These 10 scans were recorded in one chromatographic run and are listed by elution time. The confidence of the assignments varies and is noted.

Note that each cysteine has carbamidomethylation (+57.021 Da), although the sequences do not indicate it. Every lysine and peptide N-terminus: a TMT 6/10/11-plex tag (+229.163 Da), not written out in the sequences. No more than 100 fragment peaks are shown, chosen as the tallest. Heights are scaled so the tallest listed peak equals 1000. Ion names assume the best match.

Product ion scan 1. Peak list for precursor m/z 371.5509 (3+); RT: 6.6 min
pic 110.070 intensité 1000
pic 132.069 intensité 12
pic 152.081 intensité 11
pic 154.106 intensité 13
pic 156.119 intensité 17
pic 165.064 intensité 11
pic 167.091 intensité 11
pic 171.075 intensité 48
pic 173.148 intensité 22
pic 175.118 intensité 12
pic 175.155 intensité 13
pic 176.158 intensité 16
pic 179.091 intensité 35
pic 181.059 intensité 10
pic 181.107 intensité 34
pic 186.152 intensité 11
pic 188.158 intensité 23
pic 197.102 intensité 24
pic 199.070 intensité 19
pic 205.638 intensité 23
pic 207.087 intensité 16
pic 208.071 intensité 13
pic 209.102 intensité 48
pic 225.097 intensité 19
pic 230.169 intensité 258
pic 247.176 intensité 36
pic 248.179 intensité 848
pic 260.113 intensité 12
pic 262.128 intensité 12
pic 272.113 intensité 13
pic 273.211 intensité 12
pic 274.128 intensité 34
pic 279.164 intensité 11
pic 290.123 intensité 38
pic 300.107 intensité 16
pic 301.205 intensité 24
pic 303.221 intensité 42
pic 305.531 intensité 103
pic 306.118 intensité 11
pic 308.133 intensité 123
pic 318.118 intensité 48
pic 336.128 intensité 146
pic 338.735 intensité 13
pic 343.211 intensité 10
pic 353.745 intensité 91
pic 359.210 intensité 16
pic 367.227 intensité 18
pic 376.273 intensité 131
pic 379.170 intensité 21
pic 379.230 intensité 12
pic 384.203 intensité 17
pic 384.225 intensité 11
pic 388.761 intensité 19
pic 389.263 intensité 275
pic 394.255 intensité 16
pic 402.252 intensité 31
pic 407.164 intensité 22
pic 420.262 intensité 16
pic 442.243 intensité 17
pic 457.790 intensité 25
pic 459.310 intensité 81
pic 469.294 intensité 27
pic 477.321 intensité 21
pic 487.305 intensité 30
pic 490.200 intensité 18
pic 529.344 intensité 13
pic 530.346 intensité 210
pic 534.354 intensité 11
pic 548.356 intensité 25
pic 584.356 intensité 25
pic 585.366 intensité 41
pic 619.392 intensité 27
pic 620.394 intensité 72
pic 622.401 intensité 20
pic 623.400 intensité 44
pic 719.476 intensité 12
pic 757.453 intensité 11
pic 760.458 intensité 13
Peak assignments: -
Sequence: unidentified

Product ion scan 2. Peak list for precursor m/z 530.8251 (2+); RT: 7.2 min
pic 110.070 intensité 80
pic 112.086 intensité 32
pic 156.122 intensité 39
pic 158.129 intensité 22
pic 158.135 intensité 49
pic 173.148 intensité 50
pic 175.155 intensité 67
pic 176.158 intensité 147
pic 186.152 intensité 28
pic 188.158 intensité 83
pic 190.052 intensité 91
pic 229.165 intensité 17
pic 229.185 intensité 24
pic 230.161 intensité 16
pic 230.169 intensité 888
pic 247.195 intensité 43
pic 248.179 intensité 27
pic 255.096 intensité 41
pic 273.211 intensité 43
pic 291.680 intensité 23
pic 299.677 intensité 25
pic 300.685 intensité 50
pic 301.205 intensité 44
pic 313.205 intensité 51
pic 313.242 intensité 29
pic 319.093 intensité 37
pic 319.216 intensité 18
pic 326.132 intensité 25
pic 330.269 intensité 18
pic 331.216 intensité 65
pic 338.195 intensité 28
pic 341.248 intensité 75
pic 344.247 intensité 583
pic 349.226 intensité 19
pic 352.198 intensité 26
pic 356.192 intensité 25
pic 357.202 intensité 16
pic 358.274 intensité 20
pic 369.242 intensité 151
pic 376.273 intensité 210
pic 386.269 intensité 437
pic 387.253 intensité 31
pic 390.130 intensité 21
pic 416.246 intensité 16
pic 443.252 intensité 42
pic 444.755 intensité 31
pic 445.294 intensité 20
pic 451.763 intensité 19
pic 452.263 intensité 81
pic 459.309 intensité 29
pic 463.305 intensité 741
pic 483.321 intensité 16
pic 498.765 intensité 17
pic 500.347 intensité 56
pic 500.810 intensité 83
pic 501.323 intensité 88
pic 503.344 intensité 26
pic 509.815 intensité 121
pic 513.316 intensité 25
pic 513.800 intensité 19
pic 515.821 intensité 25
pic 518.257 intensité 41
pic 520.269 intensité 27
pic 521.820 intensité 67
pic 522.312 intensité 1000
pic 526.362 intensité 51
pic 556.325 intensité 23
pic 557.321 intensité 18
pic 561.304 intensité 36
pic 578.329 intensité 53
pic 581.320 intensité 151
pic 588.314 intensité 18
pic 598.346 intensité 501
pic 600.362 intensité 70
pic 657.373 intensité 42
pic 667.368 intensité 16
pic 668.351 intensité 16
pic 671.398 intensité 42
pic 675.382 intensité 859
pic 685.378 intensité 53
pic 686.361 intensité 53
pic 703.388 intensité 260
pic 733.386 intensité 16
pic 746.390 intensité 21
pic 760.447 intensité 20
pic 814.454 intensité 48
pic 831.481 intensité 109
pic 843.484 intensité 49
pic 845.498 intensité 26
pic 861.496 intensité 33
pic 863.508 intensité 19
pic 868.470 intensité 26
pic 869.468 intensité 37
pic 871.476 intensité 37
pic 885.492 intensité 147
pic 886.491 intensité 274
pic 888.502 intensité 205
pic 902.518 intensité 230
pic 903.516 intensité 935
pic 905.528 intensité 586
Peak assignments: -
Sequence: no confident match

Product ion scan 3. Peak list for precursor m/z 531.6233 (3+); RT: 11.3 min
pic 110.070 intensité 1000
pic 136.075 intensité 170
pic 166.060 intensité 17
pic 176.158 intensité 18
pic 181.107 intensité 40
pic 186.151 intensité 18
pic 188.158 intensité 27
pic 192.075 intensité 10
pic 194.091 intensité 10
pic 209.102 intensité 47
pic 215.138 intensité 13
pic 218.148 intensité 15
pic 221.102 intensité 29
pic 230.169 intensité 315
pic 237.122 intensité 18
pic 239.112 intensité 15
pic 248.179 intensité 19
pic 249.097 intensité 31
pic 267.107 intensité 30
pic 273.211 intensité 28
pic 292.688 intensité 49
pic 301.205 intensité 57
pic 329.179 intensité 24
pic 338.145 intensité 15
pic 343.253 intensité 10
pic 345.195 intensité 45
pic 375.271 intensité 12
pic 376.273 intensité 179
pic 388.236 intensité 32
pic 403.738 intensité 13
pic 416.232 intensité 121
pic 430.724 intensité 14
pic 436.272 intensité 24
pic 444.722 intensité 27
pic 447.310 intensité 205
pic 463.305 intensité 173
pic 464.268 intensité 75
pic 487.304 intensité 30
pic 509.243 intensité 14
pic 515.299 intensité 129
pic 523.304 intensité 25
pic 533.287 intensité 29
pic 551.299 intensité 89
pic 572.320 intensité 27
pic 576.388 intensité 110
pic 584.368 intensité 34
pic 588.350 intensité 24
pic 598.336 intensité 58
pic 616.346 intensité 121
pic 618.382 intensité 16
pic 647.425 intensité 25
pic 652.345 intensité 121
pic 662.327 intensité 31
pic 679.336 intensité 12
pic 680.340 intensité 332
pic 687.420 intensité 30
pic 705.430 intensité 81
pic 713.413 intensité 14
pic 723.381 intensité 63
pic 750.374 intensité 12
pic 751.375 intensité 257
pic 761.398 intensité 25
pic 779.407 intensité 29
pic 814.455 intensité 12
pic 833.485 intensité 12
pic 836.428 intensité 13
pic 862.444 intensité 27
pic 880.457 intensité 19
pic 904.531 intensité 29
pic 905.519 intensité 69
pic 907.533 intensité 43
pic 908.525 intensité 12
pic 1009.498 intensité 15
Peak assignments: 110.070 [H immonium]; 136.075 [Y immonium]; 181.107 [int. HA-CO]; 209.102 [int. HA]; 230.169 [whole tag]; 239.112 [int. EH-CO]; 249.097 [int. EH-H2O]; 267.107 [int. EH]; 292.688 [y3++]; 338.145 [int. EHA]; 345.195 [b1]; 376.273 [y1]; 388.236 [a2]; 416.232 [b2]; 447.310 [y2]; 487.304 [a3]; 515.299 [b3]; 584.368 [y3]; 588.350 [a4]; 598.336 [b4-H2O]; 616.346 [b4]; 713.413 [y4]; 761.398 [b5-H2O]; 779.407 [b5]; 814.455 [y5]; 862.444 [b6-H2O]; 880.457 [b6]; 1009.498 [b7]
Sequence: DAVTYTEHAK
Match confidence: almost certain
Close rivals: none close

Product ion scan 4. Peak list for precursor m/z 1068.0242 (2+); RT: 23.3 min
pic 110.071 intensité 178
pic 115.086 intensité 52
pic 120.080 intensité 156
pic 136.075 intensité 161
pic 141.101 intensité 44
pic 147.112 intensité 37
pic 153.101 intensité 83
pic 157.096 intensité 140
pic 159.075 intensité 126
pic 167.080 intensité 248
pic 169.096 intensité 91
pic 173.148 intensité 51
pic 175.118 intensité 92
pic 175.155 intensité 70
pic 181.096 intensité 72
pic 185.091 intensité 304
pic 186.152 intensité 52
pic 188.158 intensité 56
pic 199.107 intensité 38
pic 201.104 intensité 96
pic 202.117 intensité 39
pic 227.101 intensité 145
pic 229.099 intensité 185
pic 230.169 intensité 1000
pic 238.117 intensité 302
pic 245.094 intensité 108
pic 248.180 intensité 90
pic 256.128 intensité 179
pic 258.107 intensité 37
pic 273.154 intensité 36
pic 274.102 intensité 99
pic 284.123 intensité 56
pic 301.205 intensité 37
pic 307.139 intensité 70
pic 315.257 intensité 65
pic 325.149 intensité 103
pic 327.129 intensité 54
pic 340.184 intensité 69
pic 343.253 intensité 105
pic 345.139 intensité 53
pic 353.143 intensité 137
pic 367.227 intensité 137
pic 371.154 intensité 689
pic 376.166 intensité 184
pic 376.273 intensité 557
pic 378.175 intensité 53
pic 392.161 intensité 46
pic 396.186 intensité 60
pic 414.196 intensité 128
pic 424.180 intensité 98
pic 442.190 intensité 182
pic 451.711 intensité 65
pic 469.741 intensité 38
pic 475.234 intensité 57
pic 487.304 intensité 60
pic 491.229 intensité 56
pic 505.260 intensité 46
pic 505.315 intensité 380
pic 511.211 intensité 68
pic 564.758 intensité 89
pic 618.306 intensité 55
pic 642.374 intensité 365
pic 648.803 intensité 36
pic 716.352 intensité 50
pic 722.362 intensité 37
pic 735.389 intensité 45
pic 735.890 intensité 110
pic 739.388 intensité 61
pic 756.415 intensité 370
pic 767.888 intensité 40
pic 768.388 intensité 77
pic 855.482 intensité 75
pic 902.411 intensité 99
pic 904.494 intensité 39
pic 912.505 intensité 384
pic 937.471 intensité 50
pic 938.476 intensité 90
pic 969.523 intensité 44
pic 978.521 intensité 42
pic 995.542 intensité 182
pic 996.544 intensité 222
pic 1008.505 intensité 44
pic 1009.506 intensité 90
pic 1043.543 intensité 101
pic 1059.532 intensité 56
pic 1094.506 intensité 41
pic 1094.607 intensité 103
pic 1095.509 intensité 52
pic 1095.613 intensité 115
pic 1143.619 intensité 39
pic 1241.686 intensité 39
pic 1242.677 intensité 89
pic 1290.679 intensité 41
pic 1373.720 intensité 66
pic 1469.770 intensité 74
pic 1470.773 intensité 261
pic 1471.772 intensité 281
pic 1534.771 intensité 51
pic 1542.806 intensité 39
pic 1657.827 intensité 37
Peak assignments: -
Sequence: unidentified

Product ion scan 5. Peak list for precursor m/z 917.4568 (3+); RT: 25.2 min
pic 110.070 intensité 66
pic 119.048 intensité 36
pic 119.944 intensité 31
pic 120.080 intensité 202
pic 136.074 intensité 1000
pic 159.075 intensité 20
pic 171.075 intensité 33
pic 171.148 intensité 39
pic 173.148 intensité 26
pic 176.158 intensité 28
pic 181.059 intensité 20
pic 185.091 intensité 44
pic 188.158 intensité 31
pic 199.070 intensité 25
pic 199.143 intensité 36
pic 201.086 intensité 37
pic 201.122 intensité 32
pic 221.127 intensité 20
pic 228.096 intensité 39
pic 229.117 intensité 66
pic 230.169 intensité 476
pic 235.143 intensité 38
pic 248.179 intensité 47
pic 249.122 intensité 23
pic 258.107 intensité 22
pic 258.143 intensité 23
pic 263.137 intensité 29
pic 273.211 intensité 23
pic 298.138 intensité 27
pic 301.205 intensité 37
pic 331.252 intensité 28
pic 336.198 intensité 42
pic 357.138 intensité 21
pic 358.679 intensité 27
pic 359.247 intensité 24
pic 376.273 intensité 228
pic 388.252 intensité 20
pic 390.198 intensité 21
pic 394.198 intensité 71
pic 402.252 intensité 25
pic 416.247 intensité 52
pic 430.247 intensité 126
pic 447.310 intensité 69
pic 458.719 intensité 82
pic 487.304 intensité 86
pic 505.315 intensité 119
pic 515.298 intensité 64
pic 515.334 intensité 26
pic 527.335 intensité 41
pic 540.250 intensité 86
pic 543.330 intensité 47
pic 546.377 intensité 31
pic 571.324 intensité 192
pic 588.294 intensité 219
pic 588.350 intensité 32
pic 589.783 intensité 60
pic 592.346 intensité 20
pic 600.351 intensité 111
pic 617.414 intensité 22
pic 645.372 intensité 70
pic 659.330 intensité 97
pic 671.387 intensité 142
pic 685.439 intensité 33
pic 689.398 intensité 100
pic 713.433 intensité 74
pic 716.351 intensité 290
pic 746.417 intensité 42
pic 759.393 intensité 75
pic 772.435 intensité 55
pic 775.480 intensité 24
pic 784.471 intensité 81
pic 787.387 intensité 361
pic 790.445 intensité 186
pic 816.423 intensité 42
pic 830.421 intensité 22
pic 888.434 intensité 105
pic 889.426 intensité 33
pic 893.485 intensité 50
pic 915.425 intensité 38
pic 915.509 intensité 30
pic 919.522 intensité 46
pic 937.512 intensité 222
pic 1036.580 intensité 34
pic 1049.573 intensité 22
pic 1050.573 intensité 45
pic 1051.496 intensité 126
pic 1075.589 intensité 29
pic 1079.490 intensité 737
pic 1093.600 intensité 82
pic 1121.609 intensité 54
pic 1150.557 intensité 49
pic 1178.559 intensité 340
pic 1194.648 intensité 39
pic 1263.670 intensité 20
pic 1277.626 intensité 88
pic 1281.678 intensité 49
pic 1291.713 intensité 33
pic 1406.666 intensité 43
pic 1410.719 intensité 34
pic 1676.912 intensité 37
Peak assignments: 120.080 [F immonium]; 136.074 [Y immonium]; 359.247 [y1-NH3]; 376.273 [y1]; 588.294 [b3]; 716.351 [b4]; 759.393 [a5]; 772.435 [y5-H2O]; 787.387 [b5]; 790.445 [y5]; 888.434 [b6]; 1051.496 [b7]
Sequence: ENDQATYFSSVFLQTPEGMK
Match confidence: highly likely
Close rivals: none close

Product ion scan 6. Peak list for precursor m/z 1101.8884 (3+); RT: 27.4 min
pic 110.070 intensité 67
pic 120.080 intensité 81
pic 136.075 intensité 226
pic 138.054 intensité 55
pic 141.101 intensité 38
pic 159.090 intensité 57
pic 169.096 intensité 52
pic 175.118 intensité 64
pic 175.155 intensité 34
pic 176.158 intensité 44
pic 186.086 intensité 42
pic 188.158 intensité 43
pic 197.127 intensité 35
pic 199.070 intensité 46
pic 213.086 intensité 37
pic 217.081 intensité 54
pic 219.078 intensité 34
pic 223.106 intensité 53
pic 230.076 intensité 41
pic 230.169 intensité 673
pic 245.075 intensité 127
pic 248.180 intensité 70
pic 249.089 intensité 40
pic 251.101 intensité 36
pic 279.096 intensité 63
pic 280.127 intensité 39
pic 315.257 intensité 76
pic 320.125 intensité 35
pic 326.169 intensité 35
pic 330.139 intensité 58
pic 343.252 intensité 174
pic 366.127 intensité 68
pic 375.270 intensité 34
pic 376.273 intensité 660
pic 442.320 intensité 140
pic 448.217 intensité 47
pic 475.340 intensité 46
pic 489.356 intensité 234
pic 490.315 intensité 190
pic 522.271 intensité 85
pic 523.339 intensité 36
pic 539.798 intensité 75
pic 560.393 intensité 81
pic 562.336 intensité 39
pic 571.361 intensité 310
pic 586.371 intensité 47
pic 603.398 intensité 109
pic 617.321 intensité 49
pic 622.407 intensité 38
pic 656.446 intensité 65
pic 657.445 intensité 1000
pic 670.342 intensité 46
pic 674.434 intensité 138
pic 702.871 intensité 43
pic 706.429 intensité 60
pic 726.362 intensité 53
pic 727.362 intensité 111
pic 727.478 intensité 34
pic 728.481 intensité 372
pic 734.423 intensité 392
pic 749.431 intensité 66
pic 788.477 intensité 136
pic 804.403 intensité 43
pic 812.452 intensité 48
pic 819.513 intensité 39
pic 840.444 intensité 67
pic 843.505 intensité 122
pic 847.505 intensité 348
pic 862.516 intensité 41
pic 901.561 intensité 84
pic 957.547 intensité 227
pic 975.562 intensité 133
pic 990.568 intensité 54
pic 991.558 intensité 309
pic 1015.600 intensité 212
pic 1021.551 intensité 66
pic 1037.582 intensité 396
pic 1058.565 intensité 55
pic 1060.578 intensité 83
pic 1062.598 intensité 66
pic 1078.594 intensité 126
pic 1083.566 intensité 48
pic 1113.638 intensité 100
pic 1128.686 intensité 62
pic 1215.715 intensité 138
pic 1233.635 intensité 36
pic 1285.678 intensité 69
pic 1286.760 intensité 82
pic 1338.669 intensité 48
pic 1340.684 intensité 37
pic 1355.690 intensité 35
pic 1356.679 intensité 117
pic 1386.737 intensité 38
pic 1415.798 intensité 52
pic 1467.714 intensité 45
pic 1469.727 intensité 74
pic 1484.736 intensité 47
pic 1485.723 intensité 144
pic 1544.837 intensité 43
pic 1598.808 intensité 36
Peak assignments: -
Sequence: no peptide assigned

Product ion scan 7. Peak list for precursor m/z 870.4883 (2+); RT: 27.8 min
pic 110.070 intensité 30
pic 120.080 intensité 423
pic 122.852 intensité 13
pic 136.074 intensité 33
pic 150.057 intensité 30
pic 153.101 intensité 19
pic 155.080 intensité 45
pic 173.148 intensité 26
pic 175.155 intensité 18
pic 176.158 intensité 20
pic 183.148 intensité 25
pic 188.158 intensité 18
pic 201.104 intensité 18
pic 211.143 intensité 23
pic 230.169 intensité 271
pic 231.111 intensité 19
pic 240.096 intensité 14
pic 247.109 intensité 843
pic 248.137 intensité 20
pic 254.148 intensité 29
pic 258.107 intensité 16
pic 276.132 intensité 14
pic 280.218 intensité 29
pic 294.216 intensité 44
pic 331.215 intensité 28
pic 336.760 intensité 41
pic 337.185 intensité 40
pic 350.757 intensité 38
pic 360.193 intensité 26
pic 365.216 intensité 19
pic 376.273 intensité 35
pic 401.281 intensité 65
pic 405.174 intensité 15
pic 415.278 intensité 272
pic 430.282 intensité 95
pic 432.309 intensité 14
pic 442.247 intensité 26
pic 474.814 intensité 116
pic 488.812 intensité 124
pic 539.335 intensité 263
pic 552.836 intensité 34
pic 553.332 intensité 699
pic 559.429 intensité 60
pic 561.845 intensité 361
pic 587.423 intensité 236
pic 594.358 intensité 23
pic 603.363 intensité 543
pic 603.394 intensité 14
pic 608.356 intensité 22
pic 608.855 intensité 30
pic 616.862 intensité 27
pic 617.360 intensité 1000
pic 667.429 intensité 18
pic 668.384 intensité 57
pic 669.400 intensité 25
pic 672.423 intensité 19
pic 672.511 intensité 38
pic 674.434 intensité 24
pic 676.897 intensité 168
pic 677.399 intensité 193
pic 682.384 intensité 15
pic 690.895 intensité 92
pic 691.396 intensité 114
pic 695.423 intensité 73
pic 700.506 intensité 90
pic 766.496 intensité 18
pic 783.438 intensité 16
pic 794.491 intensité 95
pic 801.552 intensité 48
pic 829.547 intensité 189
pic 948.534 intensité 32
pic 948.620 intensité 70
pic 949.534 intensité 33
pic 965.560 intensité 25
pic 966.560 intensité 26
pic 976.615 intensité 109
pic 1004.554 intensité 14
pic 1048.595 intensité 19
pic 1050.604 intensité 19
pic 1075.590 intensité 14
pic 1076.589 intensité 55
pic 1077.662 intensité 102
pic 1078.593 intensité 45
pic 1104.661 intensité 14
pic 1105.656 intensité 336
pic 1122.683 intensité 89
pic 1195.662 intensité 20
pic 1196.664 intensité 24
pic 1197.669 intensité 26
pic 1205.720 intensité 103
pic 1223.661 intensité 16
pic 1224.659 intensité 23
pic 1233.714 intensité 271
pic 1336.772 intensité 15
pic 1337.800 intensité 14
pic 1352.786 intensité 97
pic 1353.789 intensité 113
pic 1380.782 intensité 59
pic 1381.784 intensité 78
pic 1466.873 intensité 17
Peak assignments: -
Sequence: no confident match

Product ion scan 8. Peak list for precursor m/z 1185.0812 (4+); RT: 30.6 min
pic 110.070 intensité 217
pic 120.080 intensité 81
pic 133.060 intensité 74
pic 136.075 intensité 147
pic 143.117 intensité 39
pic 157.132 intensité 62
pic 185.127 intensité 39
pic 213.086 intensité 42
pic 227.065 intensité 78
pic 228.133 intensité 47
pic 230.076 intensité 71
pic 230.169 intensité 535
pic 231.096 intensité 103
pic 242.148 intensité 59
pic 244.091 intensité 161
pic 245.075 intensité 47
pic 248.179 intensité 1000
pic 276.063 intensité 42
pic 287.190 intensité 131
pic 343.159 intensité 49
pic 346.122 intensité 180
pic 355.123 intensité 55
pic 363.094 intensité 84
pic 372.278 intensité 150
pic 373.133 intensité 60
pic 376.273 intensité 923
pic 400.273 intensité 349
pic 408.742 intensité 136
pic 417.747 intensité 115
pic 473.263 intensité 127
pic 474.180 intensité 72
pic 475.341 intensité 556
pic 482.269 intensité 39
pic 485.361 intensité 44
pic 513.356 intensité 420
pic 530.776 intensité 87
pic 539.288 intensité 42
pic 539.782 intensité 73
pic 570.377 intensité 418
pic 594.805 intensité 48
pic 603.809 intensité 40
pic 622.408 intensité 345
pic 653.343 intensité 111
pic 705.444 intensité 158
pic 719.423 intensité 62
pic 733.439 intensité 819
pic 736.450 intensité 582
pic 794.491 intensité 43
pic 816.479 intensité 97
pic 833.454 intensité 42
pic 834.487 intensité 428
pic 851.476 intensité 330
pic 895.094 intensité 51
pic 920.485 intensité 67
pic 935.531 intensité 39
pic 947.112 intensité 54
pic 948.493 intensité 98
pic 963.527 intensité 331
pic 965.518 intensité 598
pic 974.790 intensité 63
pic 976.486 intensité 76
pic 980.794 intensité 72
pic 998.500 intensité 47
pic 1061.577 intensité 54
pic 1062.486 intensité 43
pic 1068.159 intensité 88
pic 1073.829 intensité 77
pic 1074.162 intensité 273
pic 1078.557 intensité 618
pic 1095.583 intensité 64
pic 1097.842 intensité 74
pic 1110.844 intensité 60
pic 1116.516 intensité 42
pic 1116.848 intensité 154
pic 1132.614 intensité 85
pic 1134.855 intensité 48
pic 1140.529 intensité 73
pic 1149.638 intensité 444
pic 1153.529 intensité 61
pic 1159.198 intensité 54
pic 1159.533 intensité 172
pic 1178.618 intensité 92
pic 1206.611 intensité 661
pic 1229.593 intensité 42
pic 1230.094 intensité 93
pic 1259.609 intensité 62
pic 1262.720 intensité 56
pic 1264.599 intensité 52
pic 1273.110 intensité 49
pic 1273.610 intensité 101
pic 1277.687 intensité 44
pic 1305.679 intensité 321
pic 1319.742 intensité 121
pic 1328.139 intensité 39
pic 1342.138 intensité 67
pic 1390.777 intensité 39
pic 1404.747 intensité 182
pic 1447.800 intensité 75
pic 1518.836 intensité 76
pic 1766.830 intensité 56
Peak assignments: -
Sequence: no peptide assigned

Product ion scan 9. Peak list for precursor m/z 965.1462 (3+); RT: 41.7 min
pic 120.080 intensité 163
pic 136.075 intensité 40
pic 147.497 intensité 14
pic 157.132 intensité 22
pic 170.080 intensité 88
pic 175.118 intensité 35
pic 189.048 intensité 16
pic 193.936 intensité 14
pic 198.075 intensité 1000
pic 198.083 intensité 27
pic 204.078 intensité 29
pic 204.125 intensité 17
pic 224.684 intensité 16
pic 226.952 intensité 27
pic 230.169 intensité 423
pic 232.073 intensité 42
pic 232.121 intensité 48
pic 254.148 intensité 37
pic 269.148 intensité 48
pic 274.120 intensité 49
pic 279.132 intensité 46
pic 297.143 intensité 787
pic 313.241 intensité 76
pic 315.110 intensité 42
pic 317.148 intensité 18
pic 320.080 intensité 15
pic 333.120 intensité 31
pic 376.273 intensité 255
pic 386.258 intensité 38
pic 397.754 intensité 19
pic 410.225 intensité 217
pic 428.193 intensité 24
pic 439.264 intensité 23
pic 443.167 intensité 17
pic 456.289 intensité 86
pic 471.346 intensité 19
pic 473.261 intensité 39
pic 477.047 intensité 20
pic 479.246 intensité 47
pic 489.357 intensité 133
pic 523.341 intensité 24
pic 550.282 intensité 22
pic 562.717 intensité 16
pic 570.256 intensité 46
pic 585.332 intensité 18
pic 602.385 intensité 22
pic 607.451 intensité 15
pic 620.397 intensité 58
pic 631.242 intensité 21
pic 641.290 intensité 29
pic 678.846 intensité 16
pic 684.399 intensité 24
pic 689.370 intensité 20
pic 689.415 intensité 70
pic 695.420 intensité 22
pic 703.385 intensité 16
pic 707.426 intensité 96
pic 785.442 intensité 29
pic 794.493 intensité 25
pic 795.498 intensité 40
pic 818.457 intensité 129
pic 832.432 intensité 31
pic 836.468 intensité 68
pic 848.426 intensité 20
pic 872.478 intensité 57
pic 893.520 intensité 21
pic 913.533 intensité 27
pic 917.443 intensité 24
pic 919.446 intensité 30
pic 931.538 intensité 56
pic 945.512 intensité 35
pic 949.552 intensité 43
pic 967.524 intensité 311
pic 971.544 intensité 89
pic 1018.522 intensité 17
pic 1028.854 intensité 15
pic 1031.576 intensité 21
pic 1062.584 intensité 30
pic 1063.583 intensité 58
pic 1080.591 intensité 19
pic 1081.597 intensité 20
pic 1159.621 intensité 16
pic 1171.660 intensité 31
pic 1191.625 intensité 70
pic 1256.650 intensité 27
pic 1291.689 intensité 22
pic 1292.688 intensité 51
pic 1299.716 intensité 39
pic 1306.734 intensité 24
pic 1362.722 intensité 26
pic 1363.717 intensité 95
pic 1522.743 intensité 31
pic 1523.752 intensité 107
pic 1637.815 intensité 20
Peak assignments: -
Sequence: none found

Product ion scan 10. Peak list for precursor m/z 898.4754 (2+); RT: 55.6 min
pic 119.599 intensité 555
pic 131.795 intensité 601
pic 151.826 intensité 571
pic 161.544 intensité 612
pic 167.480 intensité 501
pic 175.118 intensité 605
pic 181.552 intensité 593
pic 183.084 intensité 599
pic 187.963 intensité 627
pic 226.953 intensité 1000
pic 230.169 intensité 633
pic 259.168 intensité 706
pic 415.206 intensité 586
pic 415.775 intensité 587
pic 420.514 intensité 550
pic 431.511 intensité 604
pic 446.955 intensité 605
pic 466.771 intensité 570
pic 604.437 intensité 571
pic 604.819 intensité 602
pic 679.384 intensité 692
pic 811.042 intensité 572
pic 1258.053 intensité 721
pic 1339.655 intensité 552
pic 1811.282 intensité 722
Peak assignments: -
Sequence: no confident match

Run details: They suggest casein labelled with tandem mass tags (TMT) and measured in four runs, possibly as a method or standard test. The digest was prepared with trypsin. The peptide ions were fragmented by HCD.